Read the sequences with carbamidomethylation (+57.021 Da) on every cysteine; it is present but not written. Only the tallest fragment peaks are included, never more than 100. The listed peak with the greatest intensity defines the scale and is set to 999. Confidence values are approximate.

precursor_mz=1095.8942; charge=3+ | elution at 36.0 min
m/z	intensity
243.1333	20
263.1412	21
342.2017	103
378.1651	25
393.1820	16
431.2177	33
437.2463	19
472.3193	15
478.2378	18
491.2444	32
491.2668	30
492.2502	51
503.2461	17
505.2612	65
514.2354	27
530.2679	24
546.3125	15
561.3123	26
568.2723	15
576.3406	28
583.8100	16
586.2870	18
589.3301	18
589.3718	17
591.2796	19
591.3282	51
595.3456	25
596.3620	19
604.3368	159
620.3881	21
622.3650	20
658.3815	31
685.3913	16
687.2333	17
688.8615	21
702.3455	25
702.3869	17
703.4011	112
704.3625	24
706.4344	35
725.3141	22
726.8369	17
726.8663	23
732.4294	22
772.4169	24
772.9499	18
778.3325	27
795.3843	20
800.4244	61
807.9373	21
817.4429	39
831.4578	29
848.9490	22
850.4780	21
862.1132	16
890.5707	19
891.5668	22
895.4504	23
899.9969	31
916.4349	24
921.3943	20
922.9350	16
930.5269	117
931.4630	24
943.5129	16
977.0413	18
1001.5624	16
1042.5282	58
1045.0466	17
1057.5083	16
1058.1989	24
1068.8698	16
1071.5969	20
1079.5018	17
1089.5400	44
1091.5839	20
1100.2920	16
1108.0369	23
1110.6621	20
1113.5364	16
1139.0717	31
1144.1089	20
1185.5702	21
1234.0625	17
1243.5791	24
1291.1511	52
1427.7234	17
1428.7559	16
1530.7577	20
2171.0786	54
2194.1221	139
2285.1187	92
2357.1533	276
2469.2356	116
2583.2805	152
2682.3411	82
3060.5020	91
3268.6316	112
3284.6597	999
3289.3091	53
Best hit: LLDYVVNIADSNGNTALHYSVSHANFPVVR
Certainty: strong, 90%
Modified residues: none | Molecular formula: C147H225N41O45 | Error: +0.9 ppm | Bonds covered: 9 of 29 | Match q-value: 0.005 | From protein: KN motif and ankyrin repeat domain-containing protein 2 (Kank2, Q8BX02) | Residues: 647-676 | Neutral mass: 3284.661 Da | Order taken from the database: L2-D3, D10-T15, A16-R30
Fragment ions: b3 342.2017 | DYV internal 378.1651 | b4 505.2612 | a5 576.3406 | b5 604.3368 | b6-H2O 685.3913 | b6 703.4011 | b7-NH3 800.4244 | b7 817.4429 | y15++ 848.9490 | b8 930.5269 | b9 1001.5624 | y29+++ 1058.1989 | y21 2285.1187 | y23 2469.2356 | y24 2583.2805 | y25 2682.3411

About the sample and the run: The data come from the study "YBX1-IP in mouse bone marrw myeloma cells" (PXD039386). The origin of the sample is Mus musculus. Sample conditions: material: bone marrow myeloma cells; treatment: immunoprecipitation with anti-YBX1 antibody; extract: YBX1 immunoprecipitate, in-gel trypsin digest. Peptides were generated by digestion with trypsin. Spectra from Q Exactive HF, fragmentation method CID.